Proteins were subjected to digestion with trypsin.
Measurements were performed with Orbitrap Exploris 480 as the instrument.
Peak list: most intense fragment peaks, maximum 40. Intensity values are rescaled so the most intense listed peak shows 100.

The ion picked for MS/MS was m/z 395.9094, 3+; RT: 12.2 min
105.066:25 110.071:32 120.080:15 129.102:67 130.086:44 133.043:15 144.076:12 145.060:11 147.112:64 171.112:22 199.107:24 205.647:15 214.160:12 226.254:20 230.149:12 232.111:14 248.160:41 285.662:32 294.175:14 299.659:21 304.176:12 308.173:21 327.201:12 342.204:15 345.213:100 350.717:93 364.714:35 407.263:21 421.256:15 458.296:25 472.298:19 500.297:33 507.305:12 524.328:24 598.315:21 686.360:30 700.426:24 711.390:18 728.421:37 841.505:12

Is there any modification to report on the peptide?
Yep: carbamidomethylation on C5.

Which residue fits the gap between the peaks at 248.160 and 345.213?
That is a gap of 97.053, so it matches proline (P) (residue mass 97.053).

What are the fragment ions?
345.213: y3; 129.102: y1-H2O; 147.112: y1; 130.086: y1-NH3; 248.160: y2; 728.421: b6; 364.714: b6^2; 458.296: y4; 700.426: a6; 199.107: internal-PT; 171.112: internal-GL; 598.315: b5-NH3; 308.173: b5^2; 299.659: b5-NH3^2; 711.390: b6-NH3; 133.043: C(cam) immonium; 421.256: b7^2; 230.149: y2-H2O; 841.505: b7; 327.201: y3-H2O

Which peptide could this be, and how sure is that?
KRGLC(+57.02)IIPTK, probability 0.99

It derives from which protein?
Xanthine dehydrogenase/oxidase (XDH, P47989), residues 996 to 1005.

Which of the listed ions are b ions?
b5, b6 and b7.